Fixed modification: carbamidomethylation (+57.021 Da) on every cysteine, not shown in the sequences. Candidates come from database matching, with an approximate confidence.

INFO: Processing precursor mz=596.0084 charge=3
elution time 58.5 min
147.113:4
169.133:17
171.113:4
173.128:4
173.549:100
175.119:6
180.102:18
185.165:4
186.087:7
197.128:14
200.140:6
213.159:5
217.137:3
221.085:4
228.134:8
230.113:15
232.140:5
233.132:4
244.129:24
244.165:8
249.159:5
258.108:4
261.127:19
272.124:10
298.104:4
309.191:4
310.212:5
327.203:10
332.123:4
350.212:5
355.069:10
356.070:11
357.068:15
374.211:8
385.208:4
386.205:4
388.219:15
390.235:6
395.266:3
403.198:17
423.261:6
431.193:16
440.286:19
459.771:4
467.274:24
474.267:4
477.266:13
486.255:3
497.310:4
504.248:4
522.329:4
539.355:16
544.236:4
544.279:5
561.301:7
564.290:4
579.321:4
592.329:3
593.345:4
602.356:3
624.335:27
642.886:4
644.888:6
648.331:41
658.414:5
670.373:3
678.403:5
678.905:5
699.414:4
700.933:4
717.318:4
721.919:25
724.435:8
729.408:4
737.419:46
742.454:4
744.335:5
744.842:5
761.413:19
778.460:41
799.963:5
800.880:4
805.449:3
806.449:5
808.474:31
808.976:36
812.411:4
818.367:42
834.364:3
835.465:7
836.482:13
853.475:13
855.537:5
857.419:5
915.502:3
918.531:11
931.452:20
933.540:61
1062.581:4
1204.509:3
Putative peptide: QVVLVGQEPVLFSGSVK, almost certain
PTMs: none | Theoretical neutral mass: 1785.0036 Da | Precursor error: -0.1 ppm | Bonds covered: 12 of 16 | Protein: Antigen peptide transporter 2 (Tap2, P36371) | Position in protein: 544-560 | Protein's organism: Mus musculus
Assignments: 147.113 [y1] | 200.140 [a2] | 228.134 [b2] | 244.129 [int. GSV] | 309.191 [b3-H2O] | 310.212 [int. PVL] | 327.203 [b3] | 390.235 [y4] | 423.261 [b4-NH3] | 440.286 [b4] | 467.274 [y9++] | 477.266 [y5] | 522.329 [b5-NH3] | 539.355 [b5] | 624.335 [y6] | 724.435 [b7] | 737.419 [y7] | 835.465 [b8-H2O] | 836.482 [y8] | 853.475 [b8] | 933.540 [y9] | 1062.581 [y10]

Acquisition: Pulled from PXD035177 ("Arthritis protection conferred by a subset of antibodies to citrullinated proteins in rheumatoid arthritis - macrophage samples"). Source species: Mus musculus. Recorded for this sample: material: macrophage protein extract; treatment: LPS stimulation overnight; dose: 500 ng/ml LPS; extract: immunoprecipitation with biotinylated monoclonal antibody. Protein digestion was performed with trypsin. Acquisition: HCD on Orbitrap Fusion Lumos.